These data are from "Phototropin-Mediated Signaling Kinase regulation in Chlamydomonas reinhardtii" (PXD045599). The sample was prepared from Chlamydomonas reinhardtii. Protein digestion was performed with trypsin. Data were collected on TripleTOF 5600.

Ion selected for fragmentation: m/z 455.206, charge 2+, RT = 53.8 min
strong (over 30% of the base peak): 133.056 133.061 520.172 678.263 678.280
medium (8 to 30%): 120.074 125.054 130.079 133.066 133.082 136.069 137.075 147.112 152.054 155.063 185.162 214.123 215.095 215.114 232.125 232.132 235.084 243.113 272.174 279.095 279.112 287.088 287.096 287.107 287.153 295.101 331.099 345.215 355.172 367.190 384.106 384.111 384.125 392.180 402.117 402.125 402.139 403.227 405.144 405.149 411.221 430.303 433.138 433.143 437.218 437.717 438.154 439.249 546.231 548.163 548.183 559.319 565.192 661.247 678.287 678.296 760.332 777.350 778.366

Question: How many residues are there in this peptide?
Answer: 8 residues in total.

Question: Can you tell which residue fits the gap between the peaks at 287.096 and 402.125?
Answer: The separation is 115.029, consistent with aspartate (D) at residue mass 115.027.

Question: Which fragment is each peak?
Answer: 133.061 is y1; 678.280 is b6; 402.125 is b4; 565.192 is b5; 661.247 is b6-NH3; 777.350 is b7; 287.096 is b3; 548.163 is b5-NH3; 232.132 is y2; 345.215 is y3; 384.111 is b4-H2O

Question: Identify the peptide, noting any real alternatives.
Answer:
1) DGNDYLVN | 95%

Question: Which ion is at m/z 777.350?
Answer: The identity of the m/z 777.350 peak is b7: the first 7 residues (DGNDYLV), charge 1+.

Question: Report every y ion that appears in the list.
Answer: y1, y2 and y3.

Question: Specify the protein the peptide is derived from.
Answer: Elongation factor Tu, chloroplastic (CHLRE_12g516200v5, A8JHX9), residues 94 to 101.

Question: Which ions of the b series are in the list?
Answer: b3, b4, b5, b6 and b7.